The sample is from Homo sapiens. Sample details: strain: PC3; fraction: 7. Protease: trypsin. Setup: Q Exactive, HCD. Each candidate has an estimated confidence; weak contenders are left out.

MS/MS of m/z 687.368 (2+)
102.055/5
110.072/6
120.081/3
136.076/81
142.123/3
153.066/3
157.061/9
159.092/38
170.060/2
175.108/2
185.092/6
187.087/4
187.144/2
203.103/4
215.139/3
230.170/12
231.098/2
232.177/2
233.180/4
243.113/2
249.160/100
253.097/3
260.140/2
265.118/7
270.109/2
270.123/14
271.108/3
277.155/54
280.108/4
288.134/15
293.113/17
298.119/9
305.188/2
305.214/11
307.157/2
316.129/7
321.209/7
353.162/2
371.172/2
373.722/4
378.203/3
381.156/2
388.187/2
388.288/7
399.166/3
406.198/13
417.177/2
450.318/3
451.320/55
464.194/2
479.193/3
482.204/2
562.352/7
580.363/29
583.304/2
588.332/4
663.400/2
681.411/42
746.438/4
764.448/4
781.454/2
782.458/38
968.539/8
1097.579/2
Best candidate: LYEWTTEK[TMTpro]
Chance of being right: 99%
Formula: C58[13C]7H97N11[15N]2O19
Calculated mass: 1372.7199 Da
Share of listed intensity explained: 84%
Backbone bonds with an ion: 6 of 7
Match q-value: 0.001
Protein: DNA damage-binding protein 1 (DDB1, Q16531)
Location: 890-897
Species: Homo sapiens
Order not fixed by the main ion series: L1-Y2
Peak assignments: 451.320: y1; 580.363: y2; 681.411: y3; 782.458: y4; 968.539: y5; 1097.579: y6; 277.155: b2; 406.198: b3; 562.352: y2-H2O; 663.400: y3-H2O; 764.448: y4-H2O; 388.187: b3-H2O; 249.160: a2; 378.203: a3; 175.108: int(TT-CO); 185.092: int(TT-H2O); 203.103: int(TT); 231.098: int(TE); 260.140: int(WT-CO); 265.118: int(YE-CO); 270.123: int(WT-H2O); 288.134: int(WT); 293.113: int(YE); 298.119: int(EW-H2O); 316.129: int(EW); 399.166: int(EWT-H2O); 417.177: int(EWT); 479.193: int(YEW); 102.055: Imm-E; 136.076: Imm-Y; 159.092: Imm-W; 305.214: intact tag